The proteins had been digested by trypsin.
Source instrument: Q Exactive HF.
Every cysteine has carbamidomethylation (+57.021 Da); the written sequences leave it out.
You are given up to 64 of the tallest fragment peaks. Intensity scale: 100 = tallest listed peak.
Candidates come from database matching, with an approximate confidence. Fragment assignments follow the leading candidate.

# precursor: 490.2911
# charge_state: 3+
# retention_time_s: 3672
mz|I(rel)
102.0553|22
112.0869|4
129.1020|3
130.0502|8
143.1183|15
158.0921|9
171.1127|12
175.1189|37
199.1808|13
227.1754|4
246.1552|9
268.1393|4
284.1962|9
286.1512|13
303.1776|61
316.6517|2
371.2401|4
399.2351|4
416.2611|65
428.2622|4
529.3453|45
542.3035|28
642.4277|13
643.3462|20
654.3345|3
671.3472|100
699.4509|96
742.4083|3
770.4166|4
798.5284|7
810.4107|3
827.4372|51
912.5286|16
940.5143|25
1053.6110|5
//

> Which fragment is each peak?
- 102.0553: E immonium
- 112.0869: R-NH3 immonium
- 143.1183: GL-CO internal
- 158.0921: y1-NH3
- 171.1127: GL internal
- 175.1189: y1
- 199.1808: LL-CO internal
- 227.1754: LL internal
- 246.1552: y2
- 284.1962: GLL internal
- 286.1512: y3-NH3
- 303.1776: y3
- 371.2401: b3
- 399.2351: y4-NH3
- 416.2611: y4
- 428.2622: b4
- 529.3453: y5
- 542.3035: b5
- 642.4277: y6
- 671.3472: b6
- 699.4509: y7
- 770.4166: b7
- 810.4107: b8-NH3
- 827.4372: b8
- 912.5286: a9
- 940.5143: b9
- 1053.6110: b10

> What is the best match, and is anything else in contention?
RLTGNEVGLLLGAR, 99%

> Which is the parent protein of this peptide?
Phospho-sugar mutase (NMQ05_06335, A0ACD4B9X1, Microbacterium maritypicum), residues 328 to 341; number of other genes with the same peptide: 2.

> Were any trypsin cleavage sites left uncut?
The missed-cleavage count is 1, with no cut after R1.

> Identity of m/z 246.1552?
m/z 246.1552 corresponds to y2, i.e. the last 2 residues (AR), charge 1+.